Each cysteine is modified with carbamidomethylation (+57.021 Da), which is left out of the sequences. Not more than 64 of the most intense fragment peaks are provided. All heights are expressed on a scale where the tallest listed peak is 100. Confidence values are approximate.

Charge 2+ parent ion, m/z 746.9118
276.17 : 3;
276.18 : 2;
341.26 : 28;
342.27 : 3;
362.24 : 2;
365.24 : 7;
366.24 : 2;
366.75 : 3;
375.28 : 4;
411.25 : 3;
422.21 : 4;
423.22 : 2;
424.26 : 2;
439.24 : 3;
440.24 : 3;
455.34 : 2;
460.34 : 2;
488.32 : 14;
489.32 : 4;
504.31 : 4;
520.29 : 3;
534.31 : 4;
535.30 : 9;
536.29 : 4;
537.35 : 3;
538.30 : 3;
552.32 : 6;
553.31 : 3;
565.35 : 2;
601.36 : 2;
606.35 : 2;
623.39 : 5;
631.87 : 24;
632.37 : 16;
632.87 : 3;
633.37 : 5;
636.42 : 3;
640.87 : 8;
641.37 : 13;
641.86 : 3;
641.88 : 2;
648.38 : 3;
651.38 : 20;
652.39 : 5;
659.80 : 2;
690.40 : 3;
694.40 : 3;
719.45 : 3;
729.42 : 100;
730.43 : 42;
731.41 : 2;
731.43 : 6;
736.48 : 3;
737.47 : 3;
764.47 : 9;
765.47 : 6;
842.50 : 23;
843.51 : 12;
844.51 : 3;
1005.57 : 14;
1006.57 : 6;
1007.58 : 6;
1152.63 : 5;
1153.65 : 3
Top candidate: LVQFYIPQEISR, very high
Modified residues: none
Molecular formula: C70H109N17O19
Theoretical neutral mass: 1491.8086 Da
Source protein: V-type proton ATPase subunit a, vacuolar isoform (VPH1, P32563)
Position in protein: 16-27
Organism: Saccharomyces cerevisiae
Observed mass: 1491.809 Da
Specificity: one end was not made by the enzyme
Order taken from the database: I10-R12
Identified fragments: y6 at 729.42, y6 isotope at 730.43, b3 at 341.26, y10-H2O++ at 631.87, y7 at 842.50, b5 at 651.38, y5 at 632.37, b4 at 488.32, y8 at 1005.57, b6 at 764.47, y10++ at 640.87, y6++ at 365.24, y8 isotope at 1006.57, b5 isotope at 652.39, y9 at 1152.63, a5 at 623.39, b4 isotope at 489.32, y3 at 375.28, y4 at 504.31, y11++ at 690.40, y9 isotope at 1153.65, a6 at 736.48, a4 at 460.34

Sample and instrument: This sample is of Saccharomyces cerevisiae origin. Recorded for this sample: strain: BY4741; material: isolated vacuoles; genotype: vps35 deletion; time: stationary phase. Proteolysis: trypsin. Fragments were measured at unit resolution, so match them within 0.5 m/z.